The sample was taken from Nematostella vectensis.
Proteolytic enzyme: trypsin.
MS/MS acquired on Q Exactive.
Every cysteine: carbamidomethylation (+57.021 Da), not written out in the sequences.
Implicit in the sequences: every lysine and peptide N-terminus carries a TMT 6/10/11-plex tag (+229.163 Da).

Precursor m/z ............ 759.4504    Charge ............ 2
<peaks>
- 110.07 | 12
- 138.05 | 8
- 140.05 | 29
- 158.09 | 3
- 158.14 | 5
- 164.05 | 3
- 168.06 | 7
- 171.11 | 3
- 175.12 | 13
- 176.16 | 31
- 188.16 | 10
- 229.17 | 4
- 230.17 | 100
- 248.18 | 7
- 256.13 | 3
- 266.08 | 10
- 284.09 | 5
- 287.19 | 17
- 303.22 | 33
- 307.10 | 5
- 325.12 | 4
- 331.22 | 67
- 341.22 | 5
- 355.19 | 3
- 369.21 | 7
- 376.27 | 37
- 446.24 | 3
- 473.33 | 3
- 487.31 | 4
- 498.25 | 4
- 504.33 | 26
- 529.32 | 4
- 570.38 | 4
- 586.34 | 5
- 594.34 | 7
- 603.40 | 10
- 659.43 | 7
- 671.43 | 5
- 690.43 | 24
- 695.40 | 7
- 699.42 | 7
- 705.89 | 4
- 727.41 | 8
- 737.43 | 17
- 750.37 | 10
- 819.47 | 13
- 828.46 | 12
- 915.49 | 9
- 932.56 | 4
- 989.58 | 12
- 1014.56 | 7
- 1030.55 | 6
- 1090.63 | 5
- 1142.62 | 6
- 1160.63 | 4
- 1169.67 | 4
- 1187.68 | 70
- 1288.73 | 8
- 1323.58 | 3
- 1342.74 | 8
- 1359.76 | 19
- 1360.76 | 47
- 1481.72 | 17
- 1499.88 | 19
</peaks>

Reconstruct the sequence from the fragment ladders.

At charge 2+, a precursor m/z of 759.4504 gives a neutral mass of 1516.886 Da.

y series from the C-terminal end, starting value H2O + H+ (19.018):
y1 376.27: +357.25 = K(+229.16)
y2 504.33: +128.06 = Q
y3 603.40: +99.07 = V
y4 690.43: +87.03 = S
y5 819.47: +129.04 = E
y6 932.56: +113.09 = L/I
y7 989.58: +57.02 = G
y8 1090.63: +101.05 = T
y9 1187.68: +97.05 = P
From the end of the y ladder to the whole peptide (MH+): 330.21 = T with the terminal +229.16

b series, N-terminal end first, starting from the mass of a proton (1.007):
b1 331.22: +330.21 = T with the terminal +229.16
b3 529.32: +198.10 = a gap that could be P + T
b4 586.34: +57.02 = G
b5 699.42: +113.08 = L/I
b6 828.46: +129.04 = E
b7 915.49: +87.03 = S
b8 1014.56: +99.07 = V
b9 1142.62: +128.06 = Q
Gap from the last b ion to MH+ - H2O: 357.26 = K(+229.16)

Sequence matched: TPTGLESVQK (theoretical mass 1516.887 Da). The steps do not tell L from I, so the letters chosen there are not shown by the ladders.

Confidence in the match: very high, 99%
Assignments: 171.11 int GL, 230.17 intact tag, 256.13 int PTG, 303.22 a1, 331.22 b1, 369.21 int PTGL, 376.27 y1, 487.31 y2-NH3, 498.25 int PTGLE, 504.33 y2, 529.32 b3, 586.34 b4, 594.34 y9++, 603.40 y3, 671.43 a5, 690.43 y4, 699.42 b5, 819.47 y5, 828.46 b6, 915.49 b7, 932.56 y6, 989.58 y7, 1014.56 b8, 1090.63 y8, 1142.62 b9, 1169.67 y9-H2O, 1187.68 y9